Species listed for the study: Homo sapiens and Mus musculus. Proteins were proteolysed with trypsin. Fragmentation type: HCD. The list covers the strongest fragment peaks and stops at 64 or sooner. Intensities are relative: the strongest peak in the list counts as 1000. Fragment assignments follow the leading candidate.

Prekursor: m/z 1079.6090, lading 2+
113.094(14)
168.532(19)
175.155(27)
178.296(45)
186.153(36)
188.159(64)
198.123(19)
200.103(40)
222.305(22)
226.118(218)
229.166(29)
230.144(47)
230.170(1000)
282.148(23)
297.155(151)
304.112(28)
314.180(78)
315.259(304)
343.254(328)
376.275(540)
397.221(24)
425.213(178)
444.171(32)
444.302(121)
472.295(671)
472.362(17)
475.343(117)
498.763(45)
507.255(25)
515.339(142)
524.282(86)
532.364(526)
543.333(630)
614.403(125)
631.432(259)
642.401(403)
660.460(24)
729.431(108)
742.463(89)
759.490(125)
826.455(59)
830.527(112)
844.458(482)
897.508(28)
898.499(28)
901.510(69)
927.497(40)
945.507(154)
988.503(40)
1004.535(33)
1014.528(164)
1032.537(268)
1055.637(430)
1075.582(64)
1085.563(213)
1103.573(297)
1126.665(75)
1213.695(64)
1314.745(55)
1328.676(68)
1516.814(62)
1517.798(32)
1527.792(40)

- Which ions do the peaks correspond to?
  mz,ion
376.275,y1
475.343,y2
532.364,y3
631.432,y4
759.490,y5
830.527,y6
1055.637,y8
1126.665,y9
1314.745,y11
1516.814,y13
343.254,b1
472.295,b2
543.333,b3
642.401,b4
729.431,b5
844.458,b6
945.507,b7
1032.537,b8
1103.573,b9
1328.676,b11
1527.792,b13
614.403,y4-NH3
742.463,y5-NH3
826.455,b6-H2O
927.497,b7-H2O
1014.528,b8-H2O
1085.563,b9-H2O
315.259,a1
444.302,a2
515.339,a3
1075.582,a9
198.123,int PQ-CO
200.103,int QA
226.118,int PQ
297.155,int APQ
304.112,int SDT
425.213,int PQAQ
524.282,int PQAQV
230.170,cleaved tag

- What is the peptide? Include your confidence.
  1. (tmt)-IEAVSDTSAPQAQVGVK(tmt) [99%]